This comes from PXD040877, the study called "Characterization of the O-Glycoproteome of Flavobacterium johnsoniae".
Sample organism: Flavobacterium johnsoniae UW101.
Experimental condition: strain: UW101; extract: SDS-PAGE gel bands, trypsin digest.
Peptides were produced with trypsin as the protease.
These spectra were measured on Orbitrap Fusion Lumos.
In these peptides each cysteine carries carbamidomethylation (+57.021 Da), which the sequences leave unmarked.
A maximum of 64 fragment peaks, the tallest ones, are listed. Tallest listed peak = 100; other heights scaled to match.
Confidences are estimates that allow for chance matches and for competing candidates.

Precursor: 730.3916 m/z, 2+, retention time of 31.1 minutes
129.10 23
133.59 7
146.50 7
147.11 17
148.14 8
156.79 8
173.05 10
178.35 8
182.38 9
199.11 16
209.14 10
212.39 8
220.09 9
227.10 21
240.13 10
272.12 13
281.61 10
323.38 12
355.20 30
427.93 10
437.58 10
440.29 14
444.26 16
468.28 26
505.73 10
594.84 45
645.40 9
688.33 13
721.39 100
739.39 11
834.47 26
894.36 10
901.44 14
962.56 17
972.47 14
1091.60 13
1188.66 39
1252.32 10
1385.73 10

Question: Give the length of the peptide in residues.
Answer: It has 13 residues.

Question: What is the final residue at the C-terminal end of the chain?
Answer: Lysine, K.

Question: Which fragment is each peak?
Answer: 147.11 y1; 721.39 y6; 834.47 y7; 962.56 y8; 1091.60 y9; 1188.66 y10; 594.84 y10 2+; 173.05 b2; 272.12 b3; 739.39 b7; 129.10 y1-H2O; 199.11 internal PT; 227.10 internal PE; 355.20 internal PEK; 440.29 internal KIPT; 468.28 internal PEKI

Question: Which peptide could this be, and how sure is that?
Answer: {"DGVPEKIPTQTFK": 0.99}
Probable co-eluting peptide: SDGDLANVEDAPTR, 2+, precursor 730.33. Ions: 444.26 y4; 688.33 y6; 901.44 y8; 972.47 y9